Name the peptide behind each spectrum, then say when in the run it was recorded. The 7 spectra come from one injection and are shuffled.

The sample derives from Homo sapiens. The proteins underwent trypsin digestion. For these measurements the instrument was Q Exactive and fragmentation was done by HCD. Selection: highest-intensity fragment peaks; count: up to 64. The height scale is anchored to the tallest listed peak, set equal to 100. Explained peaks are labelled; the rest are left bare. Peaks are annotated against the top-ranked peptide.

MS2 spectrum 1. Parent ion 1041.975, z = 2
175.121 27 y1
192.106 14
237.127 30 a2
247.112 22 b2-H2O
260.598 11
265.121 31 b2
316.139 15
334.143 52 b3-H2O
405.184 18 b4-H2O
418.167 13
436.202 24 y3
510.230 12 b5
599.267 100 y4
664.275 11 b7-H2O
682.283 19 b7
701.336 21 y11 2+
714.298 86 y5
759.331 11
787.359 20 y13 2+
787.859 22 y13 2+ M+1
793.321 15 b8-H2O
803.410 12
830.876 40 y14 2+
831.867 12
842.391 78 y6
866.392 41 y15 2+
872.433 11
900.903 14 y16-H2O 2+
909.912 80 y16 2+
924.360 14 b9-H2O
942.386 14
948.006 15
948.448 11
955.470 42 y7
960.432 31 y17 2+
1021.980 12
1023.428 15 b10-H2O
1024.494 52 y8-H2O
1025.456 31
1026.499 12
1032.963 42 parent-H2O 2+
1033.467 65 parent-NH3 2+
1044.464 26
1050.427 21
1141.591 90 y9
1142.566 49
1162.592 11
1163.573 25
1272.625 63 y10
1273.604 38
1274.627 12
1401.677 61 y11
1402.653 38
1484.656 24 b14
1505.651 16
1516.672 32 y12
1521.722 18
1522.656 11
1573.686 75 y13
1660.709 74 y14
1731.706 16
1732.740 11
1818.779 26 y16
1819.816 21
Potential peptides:
- YTSASGDEMVSLKDYC[Carbamidomethyl]TR | firm
Elution time: 26.3 minutes

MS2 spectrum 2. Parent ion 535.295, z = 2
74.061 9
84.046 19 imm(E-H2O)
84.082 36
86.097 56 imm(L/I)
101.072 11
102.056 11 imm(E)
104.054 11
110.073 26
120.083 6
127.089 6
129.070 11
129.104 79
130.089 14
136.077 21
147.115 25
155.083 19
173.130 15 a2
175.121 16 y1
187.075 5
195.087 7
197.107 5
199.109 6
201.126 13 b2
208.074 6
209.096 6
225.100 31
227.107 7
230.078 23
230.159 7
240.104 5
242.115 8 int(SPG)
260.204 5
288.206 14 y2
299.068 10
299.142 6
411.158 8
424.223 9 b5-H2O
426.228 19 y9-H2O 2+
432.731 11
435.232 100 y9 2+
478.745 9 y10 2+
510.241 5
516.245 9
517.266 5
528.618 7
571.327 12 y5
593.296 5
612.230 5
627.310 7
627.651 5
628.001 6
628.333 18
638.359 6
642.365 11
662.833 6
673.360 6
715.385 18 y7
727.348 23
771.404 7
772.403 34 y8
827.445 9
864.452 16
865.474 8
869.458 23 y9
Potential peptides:
- ISPGSGPGEIR | firm
Elution time: 18.8 minutes

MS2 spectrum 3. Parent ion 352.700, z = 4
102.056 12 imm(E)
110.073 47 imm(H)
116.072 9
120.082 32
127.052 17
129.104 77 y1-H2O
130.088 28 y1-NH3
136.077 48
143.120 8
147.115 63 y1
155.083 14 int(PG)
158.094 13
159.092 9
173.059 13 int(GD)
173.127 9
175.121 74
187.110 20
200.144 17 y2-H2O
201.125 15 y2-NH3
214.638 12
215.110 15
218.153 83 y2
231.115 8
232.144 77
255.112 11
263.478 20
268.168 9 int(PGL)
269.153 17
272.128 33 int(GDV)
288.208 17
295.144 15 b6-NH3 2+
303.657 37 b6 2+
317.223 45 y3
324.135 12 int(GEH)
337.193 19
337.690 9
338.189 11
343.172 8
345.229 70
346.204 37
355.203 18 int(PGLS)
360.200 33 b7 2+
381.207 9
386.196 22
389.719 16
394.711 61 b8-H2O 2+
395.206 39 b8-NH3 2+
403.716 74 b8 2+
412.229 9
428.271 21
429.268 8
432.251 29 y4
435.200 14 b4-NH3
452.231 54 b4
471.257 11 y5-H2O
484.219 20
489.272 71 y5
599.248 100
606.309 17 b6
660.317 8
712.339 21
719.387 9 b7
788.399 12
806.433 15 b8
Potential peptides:
- KGEHPGLSIGDVAK | firm
Elution time: 19.6 minutes

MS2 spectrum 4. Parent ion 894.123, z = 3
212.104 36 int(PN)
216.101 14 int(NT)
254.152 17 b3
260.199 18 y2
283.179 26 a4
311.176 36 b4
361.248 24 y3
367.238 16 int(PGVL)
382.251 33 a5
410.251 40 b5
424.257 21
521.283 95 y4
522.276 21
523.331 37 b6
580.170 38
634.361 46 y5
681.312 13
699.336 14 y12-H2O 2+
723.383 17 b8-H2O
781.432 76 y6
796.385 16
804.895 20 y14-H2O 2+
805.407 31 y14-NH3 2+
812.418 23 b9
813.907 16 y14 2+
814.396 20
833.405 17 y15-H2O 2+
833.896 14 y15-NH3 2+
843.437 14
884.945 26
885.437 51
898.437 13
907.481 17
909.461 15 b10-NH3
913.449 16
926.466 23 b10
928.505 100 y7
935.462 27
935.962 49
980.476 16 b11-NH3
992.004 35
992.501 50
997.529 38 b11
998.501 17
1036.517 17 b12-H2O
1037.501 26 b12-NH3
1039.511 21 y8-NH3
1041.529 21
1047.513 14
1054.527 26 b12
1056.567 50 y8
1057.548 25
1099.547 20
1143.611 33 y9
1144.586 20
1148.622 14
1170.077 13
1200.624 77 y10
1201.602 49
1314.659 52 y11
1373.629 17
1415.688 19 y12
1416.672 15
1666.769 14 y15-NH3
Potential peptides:
- VGPGVLSMANAGPNTNGSQFFIC[Carbamidomethyl]TIK | firm
Elution time: 119.7 minutes

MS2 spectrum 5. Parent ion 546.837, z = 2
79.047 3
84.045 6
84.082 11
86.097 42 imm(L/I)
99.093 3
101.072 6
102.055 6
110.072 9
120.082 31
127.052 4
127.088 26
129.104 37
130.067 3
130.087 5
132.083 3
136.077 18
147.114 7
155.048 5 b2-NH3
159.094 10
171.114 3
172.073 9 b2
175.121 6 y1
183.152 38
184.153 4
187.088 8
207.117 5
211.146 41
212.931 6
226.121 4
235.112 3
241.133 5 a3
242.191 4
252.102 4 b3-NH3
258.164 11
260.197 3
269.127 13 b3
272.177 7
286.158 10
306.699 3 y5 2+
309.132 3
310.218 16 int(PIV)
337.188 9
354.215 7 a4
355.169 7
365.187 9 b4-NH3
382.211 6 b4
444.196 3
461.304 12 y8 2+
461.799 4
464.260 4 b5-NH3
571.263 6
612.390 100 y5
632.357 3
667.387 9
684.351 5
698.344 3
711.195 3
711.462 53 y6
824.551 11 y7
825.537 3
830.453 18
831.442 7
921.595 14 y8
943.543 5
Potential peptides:
- GNPIVPLNIR | firm
Elution time: 58.8 minutes

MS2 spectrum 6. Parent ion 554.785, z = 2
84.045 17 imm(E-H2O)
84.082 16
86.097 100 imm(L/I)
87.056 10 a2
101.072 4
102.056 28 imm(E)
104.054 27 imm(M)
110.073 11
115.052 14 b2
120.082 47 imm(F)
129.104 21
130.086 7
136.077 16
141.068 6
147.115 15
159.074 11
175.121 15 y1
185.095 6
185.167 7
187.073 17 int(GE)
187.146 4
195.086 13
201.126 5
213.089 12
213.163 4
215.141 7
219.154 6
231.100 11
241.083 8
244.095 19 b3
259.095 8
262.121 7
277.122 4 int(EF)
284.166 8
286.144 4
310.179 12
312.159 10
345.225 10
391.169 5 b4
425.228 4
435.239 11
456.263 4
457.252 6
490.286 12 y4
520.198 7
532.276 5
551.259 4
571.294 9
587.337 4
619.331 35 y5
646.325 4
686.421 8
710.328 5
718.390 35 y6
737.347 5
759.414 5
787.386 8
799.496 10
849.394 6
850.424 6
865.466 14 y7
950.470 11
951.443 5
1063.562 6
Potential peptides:
- GGEFVEAMIR | firm
Elution time: 48.7 minutes

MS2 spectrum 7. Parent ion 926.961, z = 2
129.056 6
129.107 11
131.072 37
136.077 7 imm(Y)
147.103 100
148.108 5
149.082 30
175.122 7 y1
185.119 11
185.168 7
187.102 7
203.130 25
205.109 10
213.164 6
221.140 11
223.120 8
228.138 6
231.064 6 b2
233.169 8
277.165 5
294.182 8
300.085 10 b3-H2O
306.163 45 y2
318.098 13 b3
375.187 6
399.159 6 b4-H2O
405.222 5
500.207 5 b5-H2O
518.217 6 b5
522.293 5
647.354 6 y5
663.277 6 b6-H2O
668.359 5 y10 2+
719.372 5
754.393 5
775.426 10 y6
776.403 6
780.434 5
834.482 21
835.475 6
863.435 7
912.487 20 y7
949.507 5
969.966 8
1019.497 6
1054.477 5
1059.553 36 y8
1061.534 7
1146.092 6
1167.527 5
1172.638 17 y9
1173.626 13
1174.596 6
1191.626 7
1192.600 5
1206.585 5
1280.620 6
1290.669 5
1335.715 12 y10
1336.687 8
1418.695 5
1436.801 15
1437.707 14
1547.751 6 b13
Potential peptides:
- DDSVTYIFHQLLDMR | firm
Elution time: 141.2 minutes